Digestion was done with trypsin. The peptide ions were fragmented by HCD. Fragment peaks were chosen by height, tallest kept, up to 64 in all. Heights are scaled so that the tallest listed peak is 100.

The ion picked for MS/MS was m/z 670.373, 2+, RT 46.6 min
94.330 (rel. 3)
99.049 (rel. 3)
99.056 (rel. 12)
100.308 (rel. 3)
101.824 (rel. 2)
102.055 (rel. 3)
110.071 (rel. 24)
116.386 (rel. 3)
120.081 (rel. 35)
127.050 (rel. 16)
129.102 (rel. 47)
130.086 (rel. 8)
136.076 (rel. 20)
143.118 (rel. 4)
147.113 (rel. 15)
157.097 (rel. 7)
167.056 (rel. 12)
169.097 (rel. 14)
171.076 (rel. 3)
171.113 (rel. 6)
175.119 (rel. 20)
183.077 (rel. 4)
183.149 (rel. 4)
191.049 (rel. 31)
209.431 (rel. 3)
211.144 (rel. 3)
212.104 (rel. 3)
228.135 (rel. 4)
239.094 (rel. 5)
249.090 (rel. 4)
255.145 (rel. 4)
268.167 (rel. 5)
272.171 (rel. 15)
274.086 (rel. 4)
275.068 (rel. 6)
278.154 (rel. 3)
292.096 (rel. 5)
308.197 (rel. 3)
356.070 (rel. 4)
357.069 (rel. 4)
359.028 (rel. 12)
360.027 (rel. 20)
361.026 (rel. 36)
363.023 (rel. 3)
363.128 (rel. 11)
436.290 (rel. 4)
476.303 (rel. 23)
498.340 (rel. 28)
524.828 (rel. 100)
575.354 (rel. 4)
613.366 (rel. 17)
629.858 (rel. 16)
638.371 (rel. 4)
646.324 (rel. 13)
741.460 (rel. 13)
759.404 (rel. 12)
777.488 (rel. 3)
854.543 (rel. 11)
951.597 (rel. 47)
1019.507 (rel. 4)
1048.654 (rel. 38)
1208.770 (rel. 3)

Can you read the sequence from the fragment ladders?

The precursor ion (m/z 670.373, charge 2+) has a neutral mass of 1338.731 Da.

For the y series, read from the C-terminus and start from water plus a proton (19.018):
y1 175.119: +156.101 = R
y2 272.171: +97.052 = P
y4 498.340: +226.169 = maybe L/I + L/I
y5 613.366: +115.026 = D
y6 741.460: +128.094 = K
y7 854.543: +113.083 = L/I
y8 951.597: +97.054 = P
y9 1048.654: +97.057 = P
MH+ - last y ion: 291.08 = a gap that could be C(+57.02) + M

The b series is read from the N-terminus and starts from a proton (1.007):
b1 191.049: +190.042 = M(+15.99) with the terminal +43.01
b2 292.096: +101.047 = T

The steps fix (carb)-M(ox)TPPLKD{226.169}PR, where a mass stands for residues that they leave open. Each L may be isoleucine.

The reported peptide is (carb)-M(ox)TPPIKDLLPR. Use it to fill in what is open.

- LL: calculated 226.168, observed 226.169
Whole peptide: calculated 1338.733 Da, measured 1338.731.

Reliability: near certain
Fragment assignments: {"y1": 175.119, "y2": 272.171, "y4": 498.340, "y5": 613.366, "y6": 741.460, "y7": 854.543, "y8": 951.597, "y8(2+)": 476.303, "y9": 1048.654, "y9(2+)": 524.828, "y10(2+)": 575.354, "b1": 191.049, "b2": 292.096, "y2-NH3": 255.145, "b2-H2O": 274.086, "prec-CH4SO(2+)": 638.371, "int PI-CO": 183.149, "int PI": 211.144, "int PPI": 308.197, "int PPIK": 436.290}